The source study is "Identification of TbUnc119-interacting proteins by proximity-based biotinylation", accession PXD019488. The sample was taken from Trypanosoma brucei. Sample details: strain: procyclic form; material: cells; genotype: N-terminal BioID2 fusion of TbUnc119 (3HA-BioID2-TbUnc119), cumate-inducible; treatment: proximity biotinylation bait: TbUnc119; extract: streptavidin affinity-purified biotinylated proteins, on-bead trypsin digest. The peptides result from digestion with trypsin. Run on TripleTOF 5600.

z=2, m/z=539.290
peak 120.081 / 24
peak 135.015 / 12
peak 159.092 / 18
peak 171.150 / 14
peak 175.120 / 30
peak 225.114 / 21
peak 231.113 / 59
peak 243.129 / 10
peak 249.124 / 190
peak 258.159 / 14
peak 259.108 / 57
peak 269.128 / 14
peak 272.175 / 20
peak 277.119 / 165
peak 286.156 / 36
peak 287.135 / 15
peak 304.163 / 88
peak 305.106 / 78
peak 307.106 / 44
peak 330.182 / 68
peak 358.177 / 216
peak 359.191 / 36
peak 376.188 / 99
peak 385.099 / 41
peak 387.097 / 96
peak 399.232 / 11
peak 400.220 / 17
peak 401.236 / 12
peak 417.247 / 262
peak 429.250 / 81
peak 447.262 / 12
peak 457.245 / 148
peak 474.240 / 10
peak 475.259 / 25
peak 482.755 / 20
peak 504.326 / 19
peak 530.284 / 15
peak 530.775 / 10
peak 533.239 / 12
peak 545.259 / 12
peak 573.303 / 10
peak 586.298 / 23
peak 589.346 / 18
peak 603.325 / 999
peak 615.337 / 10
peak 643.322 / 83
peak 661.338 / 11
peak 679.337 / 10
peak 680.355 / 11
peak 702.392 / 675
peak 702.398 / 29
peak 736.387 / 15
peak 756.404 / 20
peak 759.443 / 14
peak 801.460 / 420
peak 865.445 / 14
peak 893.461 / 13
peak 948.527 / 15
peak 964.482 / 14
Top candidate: EFVVWIER
Assignment confidence: high, 99%
Mods: none; Calculated monoisotopic mass: 1076.5655 Da; Intensity explained: 81%; Bonds covered: 7 of 7; Protein match: Adenylosuccinate lyase (Tb09.160.5560, Q38EJ2); Protein positions: 197-204; Organism: Trypanosoma brucei
Matched peaks: 175.120 -> y1+, 304.163 -> y2+, 417.247 -> y3+, 603.325 -> y4+, 702.392 -> y5+, 801.460 -> y6+, 401.236 -> y6++, 948.527 -> y7+, 277.119 -> b2+, 376.188 -> b3+, 475.259 -> b4+, 661.338 -> b5+, 286.156 -> y2-H2O+, 287.135 -> y2-NH3+, 399.232 -> y3-H2O+, 400.220 -> y3-NH3+, 586.298 -> y4-NH3+, 259.108 -> b2-H2O+, 358.177 -> b3-H2O+, 457.245 -> b4-H2O+, 643.322 -> b5-H2O+, 756.404 -> b6-H2O+, 249.124 -> a2+, 447.262 -> a4+, 530.284 -> prec-H2O++, 530.775 -> prec-NH3++, 120.081 -> imm. F, 159.092 -> imm. W